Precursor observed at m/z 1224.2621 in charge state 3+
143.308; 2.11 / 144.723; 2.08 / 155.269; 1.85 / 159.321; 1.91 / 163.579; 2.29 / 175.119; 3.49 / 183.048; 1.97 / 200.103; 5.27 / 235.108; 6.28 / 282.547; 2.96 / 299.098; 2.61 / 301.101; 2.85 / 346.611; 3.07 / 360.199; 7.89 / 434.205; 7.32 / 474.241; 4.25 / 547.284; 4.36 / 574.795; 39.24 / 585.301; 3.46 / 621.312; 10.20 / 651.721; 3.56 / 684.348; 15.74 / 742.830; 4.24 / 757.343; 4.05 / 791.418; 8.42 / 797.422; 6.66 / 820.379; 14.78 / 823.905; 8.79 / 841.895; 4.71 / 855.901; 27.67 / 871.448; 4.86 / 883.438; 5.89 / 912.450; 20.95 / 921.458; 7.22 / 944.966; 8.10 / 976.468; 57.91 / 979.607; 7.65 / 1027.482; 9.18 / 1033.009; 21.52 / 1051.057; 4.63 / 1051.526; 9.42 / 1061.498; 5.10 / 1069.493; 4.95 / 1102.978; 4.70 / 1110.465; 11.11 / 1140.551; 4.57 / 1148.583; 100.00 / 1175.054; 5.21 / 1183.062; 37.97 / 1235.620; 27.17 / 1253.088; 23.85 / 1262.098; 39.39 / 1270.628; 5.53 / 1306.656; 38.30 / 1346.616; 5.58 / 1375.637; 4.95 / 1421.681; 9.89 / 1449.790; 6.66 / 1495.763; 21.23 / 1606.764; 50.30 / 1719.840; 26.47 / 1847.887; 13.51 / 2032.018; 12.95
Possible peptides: {"AYAQIHLDDM(+15.99)TVHQALQLGQDASPPYGIFNGQR": "secure, 99%"}
Calculated monoisotopic mass: 3669.7634 Da
Mass error: +0.3 ppm
Bond coverage: 22 of 32
Precursor neutral mass: 3669.764 Da
Order not fixed by the main ion series: A1-Y2, A3-Q4, M10-Q14, G19-Q20, P25-Y26, G27-I28, G31-Q32
Annotation: [(175.12, "y1"), (360.20, "y3"), (474.24, "y4"), (621.31, "y5"), (791.42, "y7"), (1051.53, "y9"), (1148.58, "y10"), (574.80, "y10^2"), (1235.62, "y11"), (1306.66, "y12"), (1421.68, "y13"), (1606.76, "y15"), (1719.84, "y16"), (1847.89, "y17"), (2032.02, "y19"), (235.11, "b2"), (434.21, "b4"), (547.28, "b5"), (684.35, "b6"), (797.42, "b7"), (912.45, "b8"), (1027.48, "b9"), (820.38, "b14^2"), (855.90, "b15^2"), (976.47, "b17^2"), (1033.01, "b18^2"), (1183.06, "b21^2"), (1262.10, "b23^2"), (1140.55, "y21-17^2"), (1253.09, "b23-18^2"), (200.10, "int. AQ")]

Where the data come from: Species: Arabidopsis thaliana. The digest was prepared with trypsin.